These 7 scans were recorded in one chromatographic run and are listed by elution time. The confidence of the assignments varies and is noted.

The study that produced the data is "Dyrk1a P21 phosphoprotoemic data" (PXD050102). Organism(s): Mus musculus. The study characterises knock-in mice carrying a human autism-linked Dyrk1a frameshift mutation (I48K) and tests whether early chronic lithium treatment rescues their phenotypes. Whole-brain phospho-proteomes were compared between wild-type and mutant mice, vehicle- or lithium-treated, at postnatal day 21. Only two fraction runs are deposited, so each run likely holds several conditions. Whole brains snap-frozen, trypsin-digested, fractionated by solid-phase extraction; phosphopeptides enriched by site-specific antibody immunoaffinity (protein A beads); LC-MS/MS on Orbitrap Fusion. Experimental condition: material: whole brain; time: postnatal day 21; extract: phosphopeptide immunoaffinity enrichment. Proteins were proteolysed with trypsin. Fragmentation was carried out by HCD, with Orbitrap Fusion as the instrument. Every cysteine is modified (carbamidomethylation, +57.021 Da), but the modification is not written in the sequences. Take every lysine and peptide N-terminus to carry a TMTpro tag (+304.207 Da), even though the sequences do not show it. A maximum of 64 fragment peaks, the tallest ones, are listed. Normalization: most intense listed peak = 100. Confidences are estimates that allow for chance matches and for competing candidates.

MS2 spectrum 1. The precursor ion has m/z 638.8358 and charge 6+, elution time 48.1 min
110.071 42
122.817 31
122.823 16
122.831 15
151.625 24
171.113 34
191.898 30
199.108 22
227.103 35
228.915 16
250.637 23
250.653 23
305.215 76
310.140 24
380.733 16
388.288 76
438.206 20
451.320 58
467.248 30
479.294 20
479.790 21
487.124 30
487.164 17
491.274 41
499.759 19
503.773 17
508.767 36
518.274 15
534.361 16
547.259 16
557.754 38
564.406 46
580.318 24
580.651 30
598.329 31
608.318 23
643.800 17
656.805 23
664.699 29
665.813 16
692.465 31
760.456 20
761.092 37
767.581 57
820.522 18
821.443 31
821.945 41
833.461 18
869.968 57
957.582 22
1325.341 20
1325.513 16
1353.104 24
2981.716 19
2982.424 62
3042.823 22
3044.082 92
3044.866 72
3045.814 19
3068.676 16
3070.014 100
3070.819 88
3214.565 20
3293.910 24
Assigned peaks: 451.32 y1 +K, 564.41 y2 +I, 692.47 y3 +Q, 820.52 y4 +Q, 957.58 y5 +H, 479.29 y5++, 821.44 y11++, 869.97 y12++ +P, 580.32 y12+++, 833.46 y16+++, 665.81 b9++, 598.33 b3-H3PO4, 467.25 b6-H3PO4++, 557.75 b7-H2O++, 656.81 b9-H2O++, 760.46 int. PETK, 110.07 imm(H), 305.22 whole tag, 580.65 y12+++ 13C, 821.95 y11++ 13C
First choice: SHS(ph)PTHTPTPETKPPTEDELHQQIK
Chance of being right: 0.75
Also possible: S(ph)HSPTHTPTPETKPPTEDELHQQIK, probability 0.10
These differ only in where the modification sits.

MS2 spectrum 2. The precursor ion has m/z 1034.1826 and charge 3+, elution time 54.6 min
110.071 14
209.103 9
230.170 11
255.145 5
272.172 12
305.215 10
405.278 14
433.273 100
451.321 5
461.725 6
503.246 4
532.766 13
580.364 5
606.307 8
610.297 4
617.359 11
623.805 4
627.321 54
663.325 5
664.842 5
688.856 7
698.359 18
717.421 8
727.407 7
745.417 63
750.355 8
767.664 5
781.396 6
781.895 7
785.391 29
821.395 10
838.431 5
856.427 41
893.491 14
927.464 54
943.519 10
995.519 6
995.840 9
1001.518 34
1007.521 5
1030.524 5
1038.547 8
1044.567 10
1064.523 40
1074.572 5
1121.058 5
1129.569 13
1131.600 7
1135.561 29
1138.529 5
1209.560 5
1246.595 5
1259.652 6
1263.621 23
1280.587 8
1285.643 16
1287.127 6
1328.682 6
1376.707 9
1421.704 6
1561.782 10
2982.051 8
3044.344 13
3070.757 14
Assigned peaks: 272.17 y2 +PR, 627.32 y6, 698.36 y7 +A, 785.39 y8 +S, 856.43 y9 +A, 927.46 y10 +A, 1064.52 y11 +H, 532.77 y11++, 1135.56 y12 +A, 1263.62 y13 +Q, 1376.71 y14 +L, 688.86 y14++, 1561.78 y16 +GQ, 781.40 y16++, 433.27 b1 +Q, 617.36 b3 +PS, 745.42 b4 +Q, 943.52 b6 +PT, 1044.57 b7 +T, 1131.60 b8 +S, 1259.65 b9 +Q, 255.15 y2-NH3, 610.30 y6-NH3, 1246.60 y13-NH3, 623.81 y13-NH3++, 1030.52 y21-H3PO4++, 1129.57 y23-H3PO4++, 1285.64 y26-H3PO4++, 727.41 b4-H2O, 1328.68 b10-H3PO4, 1038.55 b17-H3PO4++, 405.28 a1, 717.42 a4, 1001.52 prec-H3PO4+++, 209.10 int. AH, 110.07 imm(H), 305.22 whole tag, 781.90 y16++ 13C
First choice: QPSQPTTSQS(ph)LGQLQAHAASAPGSNPR
Chance of being right: 0.98
PTMs: phosphorylation on S10
Share of listed intensity explained: 79%
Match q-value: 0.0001
Residues whose order the peaks leave open: P2-S3, P5-T6, S10-L11, G12-Q13, P22-N25, P26-R27

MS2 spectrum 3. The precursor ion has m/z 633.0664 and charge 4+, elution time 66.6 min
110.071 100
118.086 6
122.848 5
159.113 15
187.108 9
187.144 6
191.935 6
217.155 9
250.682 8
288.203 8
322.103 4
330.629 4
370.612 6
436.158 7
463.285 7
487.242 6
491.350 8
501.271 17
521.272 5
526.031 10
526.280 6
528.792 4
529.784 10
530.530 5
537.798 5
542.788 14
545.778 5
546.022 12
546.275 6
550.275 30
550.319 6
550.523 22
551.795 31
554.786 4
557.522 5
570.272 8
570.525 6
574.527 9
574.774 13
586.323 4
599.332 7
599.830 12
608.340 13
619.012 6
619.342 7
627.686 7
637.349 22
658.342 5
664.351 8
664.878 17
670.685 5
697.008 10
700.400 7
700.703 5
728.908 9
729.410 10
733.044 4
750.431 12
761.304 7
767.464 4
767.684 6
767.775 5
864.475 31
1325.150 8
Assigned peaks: 118.09 y1 +V, 217.16 y2 +V, 463.29 b2 +SA, 550.32 b3 +S, 637.35 b4 +S, 750.43 b5 +L, 864.48 b6 +N, 501.27 b7++ +H, 551.80 b8++ +T, 608.34 b9++ +I, 664.88 b10++ +L, 700.40 b11++ +A, 728.91 b12++ +G, 697.01 b17+++, 619.34 b4-H2O, 542.79 b8-H2O++, 599.33 b9-H2O++, 599.83 b9-NH3++, 159.11 int. SV-CO, 187.11 int. SV, 110.07 imm(H), 729.41 b12++ 13C
First choice: SASSLNHTILAGVHS(ph)NDHSVV
Chance of being right: 0.55
Also possible: SASSLNHTILAGVHSNDHS(ph)VV, probability 0.45
These differ only in where the modification sits.

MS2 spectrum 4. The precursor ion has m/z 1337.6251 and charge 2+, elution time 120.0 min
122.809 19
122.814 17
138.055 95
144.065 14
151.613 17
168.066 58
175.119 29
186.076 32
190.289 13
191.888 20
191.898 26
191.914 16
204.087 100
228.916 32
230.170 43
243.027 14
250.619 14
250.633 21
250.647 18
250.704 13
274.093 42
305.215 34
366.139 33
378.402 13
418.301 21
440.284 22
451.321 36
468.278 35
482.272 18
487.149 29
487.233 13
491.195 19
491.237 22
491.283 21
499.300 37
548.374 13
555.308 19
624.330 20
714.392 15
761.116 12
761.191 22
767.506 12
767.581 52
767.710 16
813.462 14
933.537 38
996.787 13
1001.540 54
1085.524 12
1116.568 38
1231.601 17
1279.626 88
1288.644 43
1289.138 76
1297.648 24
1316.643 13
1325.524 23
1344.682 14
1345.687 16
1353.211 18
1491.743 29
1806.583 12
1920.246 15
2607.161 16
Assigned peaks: 175.12 y1 +R, 499.30 y4 +PNL, 714.39 y6 +SQ, 813.46 y7 +V, 1001.54 y9 +ST, 1116.57 y10 +D, 1231.60 y11 +D, 1344.68 y12 +L, 1491.74 y13 +F, 468.28 b1 +Y, 555.31 b2 +S, 482.27 y4-NH3, 624.33 b3-H3PO4, 1085.52 b7-H3PO4, 1345.69 b9-H3PO4, 440.28 a1, 1288.64 prec-H3PO4++, 305.22 whole tag, 1289.14 prec-H3PO4++ 13C
First choice: YSS(ph)CSTIFLDDSTVSQPNLR
Chance of being right: 0.60
Also possible: YSSCS(ph)TIFLDDSTVSQPNLR, probability 0.30; YSSCST(ph)IFLDDSTVSQPNLR, probability 0.10
These differ only in where the modification sits.

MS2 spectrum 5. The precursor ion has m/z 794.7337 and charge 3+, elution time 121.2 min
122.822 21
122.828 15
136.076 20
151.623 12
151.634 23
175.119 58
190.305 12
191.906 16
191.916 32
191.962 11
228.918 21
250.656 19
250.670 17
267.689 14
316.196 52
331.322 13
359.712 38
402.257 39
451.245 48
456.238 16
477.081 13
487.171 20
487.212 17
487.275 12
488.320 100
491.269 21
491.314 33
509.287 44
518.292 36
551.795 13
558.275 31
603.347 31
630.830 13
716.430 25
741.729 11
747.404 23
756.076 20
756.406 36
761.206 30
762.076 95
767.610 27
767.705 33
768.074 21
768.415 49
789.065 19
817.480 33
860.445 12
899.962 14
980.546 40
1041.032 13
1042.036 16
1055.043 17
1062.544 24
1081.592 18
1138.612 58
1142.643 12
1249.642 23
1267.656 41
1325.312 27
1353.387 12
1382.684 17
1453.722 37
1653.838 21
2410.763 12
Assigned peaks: 175.12 y1 +R, 488.32 y4 +SIL, 603.35 y5 +D, 716.43 y6 +L, 817.48 y7 +T, 980.55 y8 +Y, 1081.59 y9 +T, 1138.61 y10 +G, 1267.66 y11 +E, 1382.68 y12 +D, 1453.72 y13 +A, 1653.84 y15 +SI, 558.28 b7++, 1249.64 y11-H2O, 316.20 b3-H3PO4++, 359.71 b4-H3PO4++, 456.24 b5-H2O++, 509.29 b7-H3PO4++, 762.08 prec-H3PO4+++, 789.07 prec-NH3+++, 136.08 imm(Y)
First choice: RTS(ph)SIADEGTYTLDSILR
Chance of being right: 0.90
Also possible: RT(ph)SSIADEGTYTLDSILR, probability 0.05
These differ only in where the modification sits.
PTMs: phosphorylation on S3
Share of listed intensity explained: 48%
Residues whose order the peaks leave open: R1-S3, S4-I5, S15-L17

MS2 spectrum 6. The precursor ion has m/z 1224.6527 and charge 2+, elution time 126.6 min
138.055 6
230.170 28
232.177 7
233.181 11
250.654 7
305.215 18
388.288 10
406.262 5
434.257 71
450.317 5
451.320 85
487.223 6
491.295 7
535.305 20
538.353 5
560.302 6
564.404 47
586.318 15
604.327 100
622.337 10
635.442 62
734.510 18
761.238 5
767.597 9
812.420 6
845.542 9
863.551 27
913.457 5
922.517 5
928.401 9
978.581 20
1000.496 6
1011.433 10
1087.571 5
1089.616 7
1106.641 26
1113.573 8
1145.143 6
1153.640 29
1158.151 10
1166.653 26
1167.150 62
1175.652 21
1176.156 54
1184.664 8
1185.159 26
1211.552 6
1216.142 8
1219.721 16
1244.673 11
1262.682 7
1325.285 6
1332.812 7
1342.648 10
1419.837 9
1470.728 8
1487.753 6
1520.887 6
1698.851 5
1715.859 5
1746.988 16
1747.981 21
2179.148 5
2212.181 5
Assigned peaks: 451.32 y1 +K, 564.40 y2 +L, 635.44 y3 +A, 734.51 y4 +V, 863.55 y5 +E, 978.58 y6 +D, 1106.64 y7 +Q, 1219.72 y8 +I, 1332.81 y9 +L, 1419.84 y10 +S, 1520.89 y11 +T, 1746.99 y13 +PE, 434.26 b1 +E, 535.31 b2 +T, 928.40 b5 +S(ph)PE, 1342.65 b9, 845.54 y5-H2O, 1089.62 y7-NH3, 604.33 b3-H3PO4, 1011.43 b6-H2O, 1211.55 b8-H2O, 1244.67 b9-H3PO4, 1487.75 b11-H3PO4, 1715.86 b13-H3PO4, 406.26 a1, 1175.65 prec-H3PO4++, 305.22 whole tag, 1176.16 prec-H3PO4++ 13C, 1747.98 y13 13C
First choice: ETS(ph)PETSLIQDEVALK
Chance of being right: 0.99
PTMs: phosphorylation on S3
Share of listed intensity explained: 65%
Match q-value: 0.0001
Residues whose order the peaks leave open: P4-E5

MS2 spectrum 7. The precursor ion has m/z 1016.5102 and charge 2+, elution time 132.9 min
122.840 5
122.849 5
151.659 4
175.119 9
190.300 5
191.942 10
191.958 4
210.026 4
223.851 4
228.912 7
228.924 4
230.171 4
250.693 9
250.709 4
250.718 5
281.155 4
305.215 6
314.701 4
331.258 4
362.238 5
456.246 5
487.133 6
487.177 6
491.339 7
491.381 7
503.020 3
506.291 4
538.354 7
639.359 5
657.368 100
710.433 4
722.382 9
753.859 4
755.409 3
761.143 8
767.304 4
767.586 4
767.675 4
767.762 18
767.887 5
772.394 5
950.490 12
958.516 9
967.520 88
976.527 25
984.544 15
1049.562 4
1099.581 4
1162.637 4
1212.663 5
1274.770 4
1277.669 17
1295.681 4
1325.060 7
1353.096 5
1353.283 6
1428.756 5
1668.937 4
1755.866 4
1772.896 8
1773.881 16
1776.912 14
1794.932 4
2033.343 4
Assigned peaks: 175.12 y1 +R, 657.37 y6, 772.39 y7 +D, 984.54 y9 +VI, 1099.58 y10 +D, 1212.66 y11 +L, 362.24 b1 +G, 506.29 b3 +SG, 639.36 y6-H2O, 1428.76 y13-H3PO4, 722.38 b5-H3PO4, 950.49 b7-H3PO4, 1049.56 b8-H3PO4, 1162.64 b9-H3PO4, 1277.67 b10-H3PO4, 967.52 prec-H3PO4++, 305.22 whole tag
First choice: GSGFS(ph)LDVIDGPISQR
Chance of being right: 0.99
PTMs: phosphorylation on S5
Share of listed intensity explained: 50%
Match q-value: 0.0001
Residues whose order the peaks leave open: S2-G3, F4-S5, V8-I9, G11-Q15